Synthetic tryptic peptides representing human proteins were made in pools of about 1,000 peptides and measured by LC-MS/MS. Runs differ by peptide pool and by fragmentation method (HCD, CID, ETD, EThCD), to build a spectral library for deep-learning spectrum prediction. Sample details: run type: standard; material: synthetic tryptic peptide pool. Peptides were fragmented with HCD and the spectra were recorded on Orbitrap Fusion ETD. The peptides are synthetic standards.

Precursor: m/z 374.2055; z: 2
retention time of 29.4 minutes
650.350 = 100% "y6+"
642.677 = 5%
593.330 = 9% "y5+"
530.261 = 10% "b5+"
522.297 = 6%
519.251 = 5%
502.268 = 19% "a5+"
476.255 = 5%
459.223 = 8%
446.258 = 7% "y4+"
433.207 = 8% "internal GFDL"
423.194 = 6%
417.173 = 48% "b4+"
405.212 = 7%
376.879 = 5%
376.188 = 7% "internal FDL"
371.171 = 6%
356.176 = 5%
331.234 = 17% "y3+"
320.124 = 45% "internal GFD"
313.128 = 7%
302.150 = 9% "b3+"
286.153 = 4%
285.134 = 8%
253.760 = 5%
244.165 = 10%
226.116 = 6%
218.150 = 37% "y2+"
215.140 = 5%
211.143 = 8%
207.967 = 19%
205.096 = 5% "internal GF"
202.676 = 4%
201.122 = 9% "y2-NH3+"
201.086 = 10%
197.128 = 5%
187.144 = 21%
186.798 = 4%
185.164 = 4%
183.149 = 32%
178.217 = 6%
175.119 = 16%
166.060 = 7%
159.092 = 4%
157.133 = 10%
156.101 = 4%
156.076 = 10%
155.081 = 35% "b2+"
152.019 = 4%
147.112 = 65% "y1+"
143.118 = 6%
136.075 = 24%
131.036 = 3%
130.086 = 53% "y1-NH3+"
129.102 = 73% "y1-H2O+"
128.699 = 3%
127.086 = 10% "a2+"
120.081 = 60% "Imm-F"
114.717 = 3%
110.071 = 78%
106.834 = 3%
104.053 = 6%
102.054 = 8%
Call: PGFDLAK (confident)
Modifications: none; Chemical formula: C35H54N8O10; Share of listed intensity explained: 61%; Backbone bonds with an ion: 6 of 6; Neutral mass: 746.396 Da; Stretches of unproven order: none